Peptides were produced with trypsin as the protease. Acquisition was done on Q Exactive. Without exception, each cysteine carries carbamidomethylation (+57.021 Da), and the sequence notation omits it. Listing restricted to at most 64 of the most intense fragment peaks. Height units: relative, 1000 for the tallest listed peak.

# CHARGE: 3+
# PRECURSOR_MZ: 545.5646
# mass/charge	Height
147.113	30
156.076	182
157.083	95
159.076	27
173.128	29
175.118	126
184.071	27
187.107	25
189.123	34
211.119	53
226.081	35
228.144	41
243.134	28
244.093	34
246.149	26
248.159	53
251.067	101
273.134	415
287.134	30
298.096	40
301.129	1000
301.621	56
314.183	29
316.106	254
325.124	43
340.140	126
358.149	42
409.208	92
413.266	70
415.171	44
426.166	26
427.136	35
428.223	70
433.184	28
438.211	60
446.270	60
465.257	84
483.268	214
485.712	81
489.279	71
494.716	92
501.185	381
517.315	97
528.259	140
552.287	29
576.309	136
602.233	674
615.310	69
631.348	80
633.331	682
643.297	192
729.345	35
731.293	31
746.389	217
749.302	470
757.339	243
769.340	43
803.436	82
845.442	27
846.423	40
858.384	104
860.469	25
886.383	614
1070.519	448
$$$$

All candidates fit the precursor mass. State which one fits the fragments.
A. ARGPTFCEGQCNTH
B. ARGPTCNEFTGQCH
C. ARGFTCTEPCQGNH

B. Looking at matched b and y ions, we get 3 for A, 11 for B and 3 for C.

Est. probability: 99%
Identified fragments:
- 156.076: y1
- 211.119: b2-NH3
- 228.144: b2
- 287.134: internal-TGQ
- 298.096: y2-H2O
- 301.621: y5 2+
- 316.106: y2
- 427.136: y3-NH3
- 465.257: b5-H2O
- 483.268: b5
- 501.185: y4
- 602.233: y5
- 643.297: b6
- 729.345: a7
- 731.293: y6-H2O
- 749.302: y6
- 757.339: b7
- 858.384: a8
- 886.383: b8